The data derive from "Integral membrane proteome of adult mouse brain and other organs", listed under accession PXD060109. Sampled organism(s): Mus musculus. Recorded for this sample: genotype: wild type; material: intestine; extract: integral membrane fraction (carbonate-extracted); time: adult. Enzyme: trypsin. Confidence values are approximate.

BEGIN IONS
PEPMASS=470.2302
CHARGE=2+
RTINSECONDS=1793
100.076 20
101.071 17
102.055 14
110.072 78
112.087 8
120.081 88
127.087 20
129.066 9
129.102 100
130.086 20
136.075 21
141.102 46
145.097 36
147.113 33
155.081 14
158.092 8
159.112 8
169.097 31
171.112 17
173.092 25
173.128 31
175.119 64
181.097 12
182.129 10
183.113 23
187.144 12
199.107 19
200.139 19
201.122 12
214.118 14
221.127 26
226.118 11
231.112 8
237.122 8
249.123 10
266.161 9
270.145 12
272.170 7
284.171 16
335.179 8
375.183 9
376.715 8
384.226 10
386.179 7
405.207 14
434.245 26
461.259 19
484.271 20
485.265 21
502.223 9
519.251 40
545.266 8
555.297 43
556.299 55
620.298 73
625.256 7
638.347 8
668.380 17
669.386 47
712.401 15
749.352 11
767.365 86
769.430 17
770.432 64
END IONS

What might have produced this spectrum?
ATFTNTER - 0.98

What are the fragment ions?
102.055: Imm-E, 112.087: Imm-R-NH3, 120.081: Imm-F, 145.097: a2+, 155.081: b2-H2O+, 158.092: y1-NH3+, 173.092: b2+, 175.119: y1+, 375.183: y6-H2O++, 405.207: y3+, 502.223: y4-NH3+, 519.251: y4+, 620.298: y5+, 749.352: y6-H2O+, 767.365: y6+
Apparently also in the isolation window: APTLATAHR (2+, m/z 469.26): 169.097: b2+, 270.145: b3+, 555.297: y5+, 668.380: y6+, 769.430: y7+